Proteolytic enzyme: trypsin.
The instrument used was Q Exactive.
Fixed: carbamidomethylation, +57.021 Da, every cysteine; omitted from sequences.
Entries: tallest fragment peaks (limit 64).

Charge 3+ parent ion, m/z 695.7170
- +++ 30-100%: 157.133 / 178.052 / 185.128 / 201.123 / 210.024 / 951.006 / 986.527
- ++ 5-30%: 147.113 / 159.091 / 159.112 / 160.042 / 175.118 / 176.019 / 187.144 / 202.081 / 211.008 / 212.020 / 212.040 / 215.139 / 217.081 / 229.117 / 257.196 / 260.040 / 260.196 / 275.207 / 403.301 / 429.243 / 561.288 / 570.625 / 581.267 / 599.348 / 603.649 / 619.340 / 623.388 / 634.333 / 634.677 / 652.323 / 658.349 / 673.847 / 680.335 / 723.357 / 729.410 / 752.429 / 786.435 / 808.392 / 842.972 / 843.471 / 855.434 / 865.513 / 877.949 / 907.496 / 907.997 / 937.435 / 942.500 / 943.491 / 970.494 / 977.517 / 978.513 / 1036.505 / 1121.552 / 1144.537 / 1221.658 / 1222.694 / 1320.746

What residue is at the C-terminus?
Residue: lysine (K).

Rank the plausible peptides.
LASELNHVQEVLEGYKKK, probability 99%

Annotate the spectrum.
147.113: y1, 275.207: y2, 403.301: y3, 623.388: y5, 752.429: y6, 865.513: y7, 1320.746: y11, 729.410: y12^2, 786.435: y13^2, 842.972: y14^2, 907.496: y15^2, 951.006: y16^2, 986.527: y17^2, 185.128: b2, 1121.552: b10, 561.288: b10^2, 257.196: y2-H2O, 942.500: y16-NH3^2, 977.517: y17-H2O^2, 658.349: b12-H2O^2, 723.357: b13-NH3^2, 157.133: a2, 201.123: internal EV-CO, 217.081: internal SE, 229.117: internal EV, 843.471: y14^2+i, 907.997: y15^2+i